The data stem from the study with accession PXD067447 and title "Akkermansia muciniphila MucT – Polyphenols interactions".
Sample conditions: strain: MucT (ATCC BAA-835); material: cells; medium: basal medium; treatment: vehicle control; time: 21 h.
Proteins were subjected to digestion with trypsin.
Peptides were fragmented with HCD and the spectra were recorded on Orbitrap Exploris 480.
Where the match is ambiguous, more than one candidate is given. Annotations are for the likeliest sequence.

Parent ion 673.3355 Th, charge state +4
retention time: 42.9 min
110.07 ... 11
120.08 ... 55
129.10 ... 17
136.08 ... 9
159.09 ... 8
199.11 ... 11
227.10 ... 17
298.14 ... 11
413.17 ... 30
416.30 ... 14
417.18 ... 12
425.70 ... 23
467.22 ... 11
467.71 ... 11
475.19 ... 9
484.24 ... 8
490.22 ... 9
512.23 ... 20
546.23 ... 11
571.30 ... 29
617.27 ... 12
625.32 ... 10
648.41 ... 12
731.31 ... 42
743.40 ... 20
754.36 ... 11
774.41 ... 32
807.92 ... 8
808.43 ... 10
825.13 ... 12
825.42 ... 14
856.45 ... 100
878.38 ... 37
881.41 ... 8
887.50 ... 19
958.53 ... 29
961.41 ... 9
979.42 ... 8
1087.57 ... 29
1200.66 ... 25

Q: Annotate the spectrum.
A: H immonium = 110.07, F immonium = 120.08, y1-H2O = 129.10, Y immonium = 136.08, internal-TP = 199.11, internal-PE = 227.10, internal-PEA = 298.14, internal-PEAD = 413.17, y3 = 416.30, b4 = 475.19, b9++ = 490.22, internal-PEADV = 512.23, b5 = 546.23, y15+++ = 571.30, b6 = 617.27, internal-PEADVL = 625.32, b7 = 731.31, y13++ = 743.40, y6 = 774.41, y14++ = 807.92, y14++ M+1 = 808.43, y15++ = 856.45, b8 = 878.38, y7 = 887.50, y8 = 958.53, b9-H2O = 961.41, b9 = 979.42, y9 = 1087.57, y10 = 1200.66

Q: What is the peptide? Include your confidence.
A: SSYHAANFTPEADVLEAINEDLRK - 0.99